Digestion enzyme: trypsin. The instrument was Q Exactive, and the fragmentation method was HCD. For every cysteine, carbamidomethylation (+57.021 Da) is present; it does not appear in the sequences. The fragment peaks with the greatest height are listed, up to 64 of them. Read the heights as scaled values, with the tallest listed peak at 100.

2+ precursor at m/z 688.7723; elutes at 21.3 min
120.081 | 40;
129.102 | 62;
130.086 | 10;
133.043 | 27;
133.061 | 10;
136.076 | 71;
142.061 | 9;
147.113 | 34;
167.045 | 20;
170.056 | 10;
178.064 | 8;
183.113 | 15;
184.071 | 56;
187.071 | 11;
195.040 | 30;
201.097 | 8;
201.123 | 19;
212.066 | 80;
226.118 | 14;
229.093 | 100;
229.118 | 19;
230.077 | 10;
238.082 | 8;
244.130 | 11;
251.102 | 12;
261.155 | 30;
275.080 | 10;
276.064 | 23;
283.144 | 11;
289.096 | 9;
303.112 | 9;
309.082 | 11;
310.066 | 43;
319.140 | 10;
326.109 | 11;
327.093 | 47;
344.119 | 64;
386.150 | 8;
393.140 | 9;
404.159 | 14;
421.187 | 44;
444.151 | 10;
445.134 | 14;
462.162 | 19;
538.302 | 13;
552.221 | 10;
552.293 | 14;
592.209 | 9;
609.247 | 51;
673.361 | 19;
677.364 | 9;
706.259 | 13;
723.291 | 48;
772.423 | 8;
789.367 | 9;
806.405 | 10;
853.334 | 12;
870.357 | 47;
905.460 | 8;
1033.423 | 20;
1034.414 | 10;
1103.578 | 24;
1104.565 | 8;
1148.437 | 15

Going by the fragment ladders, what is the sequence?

With a charge of 2+, the precursor at m/z 688.7723 amounts to 1375.530 Da as a neutral molecule.

y ions in order from the C-terminus, measured from water plus a proton (19.018):
y1 147.113: +128.095 = K
y2 261.155: +114.042 = N
y3 421.187: +160.032 = C(+57.02)
y4 552.221: +131.034 = M
y5 609.247: +57.026 = G
y6 723.291: +114.044 = N
y7 870.357: +147.066 = F
y8 1033.423: +163.066 = Y
y9 1148.437: +115.014 = D
Spacing between the final y ion and MH+: 228.10 = a gap that could be D + L/I, or E + V, or M + P, or N + N

Stepping through the b ions from the N-terminus, beginning from a proton (1.007):
b2 229.093: +228.086 = a gap that could be M + P, or N + N
b3 344.119: +115.026 = D

Sequence with mass gaps: [228.086]DYFNGMCNK.

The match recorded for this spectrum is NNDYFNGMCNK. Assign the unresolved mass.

NN weighs 228.086, for the gap of 228.086.
Its calculated mass is 1375.529 Da, and the precursor gives 1375.530.

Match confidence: 0.99
What each peak is: b(2) at 229.093 | b(2)-NH3 at 212.066 | Imm-Y at 136.076 | b(3) at 344.119 | y(1)-H2O at 129.102 | y(5) at 609.247 | y(6) at 723.291 | y(7) at 870.357 | b(3)-NH3 at 327.093 | y(3) at 421.187 | Imm-F at 120.081 | y(1) at 147.113 | y(2) at 261.155 | Imm-C(cam) at 133.043 | y(8) at 1033.423 | y(9) at 1148.437 | y(3)-NH3 at 404.159 | y(6)-NH3 at 706.259 | y(7)-NH3 at 853.334 | b(3)-H2O at 326.109 | y(2)-NH3 at 244.130 | y(4) at 552.221 | int. ND at 230.077 | int. FNG at 319.140 | int. CN at 275.080 | y(1)-NH3 at 130.086 | int. NDY at 393.140 | int. NGM at 303.112 | a(2) at 201.097